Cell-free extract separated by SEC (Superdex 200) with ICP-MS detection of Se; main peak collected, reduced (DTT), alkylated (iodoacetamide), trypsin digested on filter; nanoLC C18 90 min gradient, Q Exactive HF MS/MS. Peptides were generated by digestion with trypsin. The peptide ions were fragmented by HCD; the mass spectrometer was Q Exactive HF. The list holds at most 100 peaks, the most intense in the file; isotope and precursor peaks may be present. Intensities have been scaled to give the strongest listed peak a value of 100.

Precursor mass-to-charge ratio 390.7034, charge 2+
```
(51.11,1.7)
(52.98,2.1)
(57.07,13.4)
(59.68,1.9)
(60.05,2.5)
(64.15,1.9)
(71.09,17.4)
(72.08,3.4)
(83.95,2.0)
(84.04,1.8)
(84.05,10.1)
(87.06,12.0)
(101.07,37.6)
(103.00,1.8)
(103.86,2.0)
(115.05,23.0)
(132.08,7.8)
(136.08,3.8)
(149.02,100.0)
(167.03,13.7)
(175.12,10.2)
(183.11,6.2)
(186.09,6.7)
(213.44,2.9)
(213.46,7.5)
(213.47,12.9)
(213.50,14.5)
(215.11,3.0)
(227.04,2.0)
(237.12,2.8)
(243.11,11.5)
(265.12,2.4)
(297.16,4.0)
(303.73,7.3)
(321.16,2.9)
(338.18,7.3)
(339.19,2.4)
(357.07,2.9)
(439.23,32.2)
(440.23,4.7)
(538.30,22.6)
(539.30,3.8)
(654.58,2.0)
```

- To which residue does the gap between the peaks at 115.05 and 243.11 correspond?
  For a gap of 128.06, the match is glutamine (Q), with residue mass 128.06.

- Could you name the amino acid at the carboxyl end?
  The residue is arginine (R).

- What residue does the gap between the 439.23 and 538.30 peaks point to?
  The difference is 99.07, which corresponds to valine (V), residue mass 99.07.

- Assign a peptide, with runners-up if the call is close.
  GGQVTYR
Posterior probability: 0.99

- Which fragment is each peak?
  imm Q 101.07; y3+ 439.23; b2+ 115.05; y4+ 538.30; a2+ 87.06; b3+ 243.11; y1+ 175.12; imm Q-NH3 84.05; y2+ 338.18; y3+ 13C 440.23; y4+ 13C 539.30; imm Y 136.08; imm V 72.08; a3+ 215.11; y2-NH3+ 321.16; y2+ 13C 339.19

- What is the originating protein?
  Large ribosomal subunit protein uL1 (rplA, A0A3F3H4S8), residues 159 to 165.

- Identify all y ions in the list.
  y1, y2, y3 and y4.